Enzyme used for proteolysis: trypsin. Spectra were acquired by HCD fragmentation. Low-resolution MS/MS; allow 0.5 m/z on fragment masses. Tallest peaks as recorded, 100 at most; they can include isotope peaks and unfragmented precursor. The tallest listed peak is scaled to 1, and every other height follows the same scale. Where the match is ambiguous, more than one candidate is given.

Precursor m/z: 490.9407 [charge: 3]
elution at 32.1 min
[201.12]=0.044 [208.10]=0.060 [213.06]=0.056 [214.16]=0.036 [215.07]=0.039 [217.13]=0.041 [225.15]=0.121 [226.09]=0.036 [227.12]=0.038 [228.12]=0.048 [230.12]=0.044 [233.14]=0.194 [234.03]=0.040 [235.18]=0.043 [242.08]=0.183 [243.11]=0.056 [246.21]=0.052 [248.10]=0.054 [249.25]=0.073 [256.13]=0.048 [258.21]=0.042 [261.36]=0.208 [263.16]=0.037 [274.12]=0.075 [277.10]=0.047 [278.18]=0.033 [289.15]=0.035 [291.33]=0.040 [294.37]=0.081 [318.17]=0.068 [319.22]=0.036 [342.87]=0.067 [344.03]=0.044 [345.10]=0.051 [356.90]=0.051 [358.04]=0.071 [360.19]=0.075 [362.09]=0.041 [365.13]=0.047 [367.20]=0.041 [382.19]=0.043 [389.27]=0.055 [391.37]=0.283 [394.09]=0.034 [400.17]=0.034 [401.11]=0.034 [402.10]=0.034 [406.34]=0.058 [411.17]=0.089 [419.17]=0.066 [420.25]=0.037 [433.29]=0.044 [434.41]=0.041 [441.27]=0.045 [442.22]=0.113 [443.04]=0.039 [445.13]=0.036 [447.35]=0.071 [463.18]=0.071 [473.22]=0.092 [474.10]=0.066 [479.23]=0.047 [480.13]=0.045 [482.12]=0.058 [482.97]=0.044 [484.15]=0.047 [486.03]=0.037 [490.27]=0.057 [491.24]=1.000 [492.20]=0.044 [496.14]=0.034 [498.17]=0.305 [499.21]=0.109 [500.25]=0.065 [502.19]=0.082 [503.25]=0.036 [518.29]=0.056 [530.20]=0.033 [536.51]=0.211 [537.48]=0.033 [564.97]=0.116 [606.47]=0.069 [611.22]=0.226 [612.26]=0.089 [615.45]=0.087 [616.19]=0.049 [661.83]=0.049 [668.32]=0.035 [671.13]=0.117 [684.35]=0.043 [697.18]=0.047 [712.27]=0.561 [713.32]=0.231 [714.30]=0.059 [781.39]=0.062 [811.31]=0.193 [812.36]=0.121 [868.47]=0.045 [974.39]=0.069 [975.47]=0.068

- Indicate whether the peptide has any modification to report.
  Modifications to report: none.

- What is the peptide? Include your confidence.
  LQTGPYVTISHVR
Assignment confidence: secure

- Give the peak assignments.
  b2 at 242.08; y2 at 274.12; y6²⁺ at 356.90; b4-H2O at 382.19; y3-NH3 at 394.09; b4 at 400.17; y7²⁺ at 406.34; y3 at 411.17; y4 at 498.17; y4 M+1 at 499.21; y9²⁺ at 536.51; y10²⁺ at 564.97; y5 at 611.22; y5 M+1 at 612.26; y11²⁺ at 615.45; y6 at 712.27; y6 M+1 at 713.32; y7 at 811.31; y7 M+1 at 812.36; y8 at 974.39

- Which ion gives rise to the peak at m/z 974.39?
  m/z 974.39 corresponds to y8, i.e. the last 8 residues (YVTISHVR), charge 1+.